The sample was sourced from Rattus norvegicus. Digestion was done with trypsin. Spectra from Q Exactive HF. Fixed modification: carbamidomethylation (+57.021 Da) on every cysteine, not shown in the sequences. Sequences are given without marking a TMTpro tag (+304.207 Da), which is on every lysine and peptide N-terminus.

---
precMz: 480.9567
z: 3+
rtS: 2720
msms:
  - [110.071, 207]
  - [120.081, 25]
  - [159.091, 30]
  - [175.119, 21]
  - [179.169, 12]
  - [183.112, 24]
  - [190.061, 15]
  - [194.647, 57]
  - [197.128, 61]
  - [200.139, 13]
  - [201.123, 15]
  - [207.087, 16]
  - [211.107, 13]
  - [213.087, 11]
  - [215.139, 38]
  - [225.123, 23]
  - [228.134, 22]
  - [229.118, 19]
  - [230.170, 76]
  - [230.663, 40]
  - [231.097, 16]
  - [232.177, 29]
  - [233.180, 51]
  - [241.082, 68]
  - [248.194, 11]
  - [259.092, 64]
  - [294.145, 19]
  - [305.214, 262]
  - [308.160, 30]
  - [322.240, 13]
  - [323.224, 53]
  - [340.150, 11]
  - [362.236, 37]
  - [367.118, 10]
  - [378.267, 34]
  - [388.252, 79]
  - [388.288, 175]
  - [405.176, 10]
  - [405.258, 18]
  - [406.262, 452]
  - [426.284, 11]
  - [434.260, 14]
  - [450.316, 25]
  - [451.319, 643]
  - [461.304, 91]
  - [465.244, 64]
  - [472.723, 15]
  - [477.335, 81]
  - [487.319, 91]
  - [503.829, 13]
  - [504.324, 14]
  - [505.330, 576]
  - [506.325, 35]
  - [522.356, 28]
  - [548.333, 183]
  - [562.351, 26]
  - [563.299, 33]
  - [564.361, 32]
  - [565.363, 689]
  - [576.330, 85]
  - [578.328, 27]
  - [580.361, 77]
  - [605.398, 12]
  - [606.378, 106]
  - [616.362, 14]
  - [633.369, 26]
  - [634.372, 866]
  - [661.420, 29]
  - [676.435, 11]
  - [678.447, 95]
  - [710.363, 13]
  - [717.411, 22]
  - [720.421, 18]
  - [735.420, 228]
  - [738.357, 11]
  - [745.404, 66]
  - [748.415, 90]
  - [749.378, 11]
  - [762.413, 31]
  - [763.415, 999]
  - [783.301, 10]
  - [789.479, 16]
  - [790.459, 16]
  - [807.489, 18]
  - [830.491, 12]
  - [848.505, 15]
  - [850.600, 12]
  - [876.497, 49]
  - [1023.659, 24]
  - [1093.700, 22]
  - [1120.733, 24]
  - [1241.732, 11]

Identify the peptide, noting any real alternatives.
TVEELNK [0.98]

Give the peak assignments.
y1 (451.319) | y2 (565.363) | y3 (678.447) | y4 (807.489) | b1 (406.262) | b2 (505.330) | b3 (634.372) | b4 (763.415) | b5 (876.497) | y2-NH3 (548.333) | y3-NH3 (661.420) | y4-H2O (789.479) | y4-NH3 (790.459) | b2-H2O (487.319) | b3-H2O (616.362) | b4-H2O (745.404) | a1 (378.267) | a2 (477.335) | a3 (606.378) | a4 (735.420) | a5 (848.505) | int. LN-CO (200.139) | int. VE-CO (201.123) | int. VE-H2O (211.107) | int. LN (228.134) | int. VE (229.118) | int. EE-CO (231.097) | int. EE-H2O (241.082) | int. EE (259.092) | cleaved tag (305.214)

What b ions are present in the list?
b1, b2, b3, b4 and b5.

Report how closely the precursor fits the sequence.
By calculation the m/z is 480.9566, which means an error of +0.1 ppm.

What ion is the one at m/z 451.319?
Peak at m/z 451.319, assigned y1: the last residue (K), charge 1+.

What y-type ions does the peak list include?
y1, y2, y3 and y4.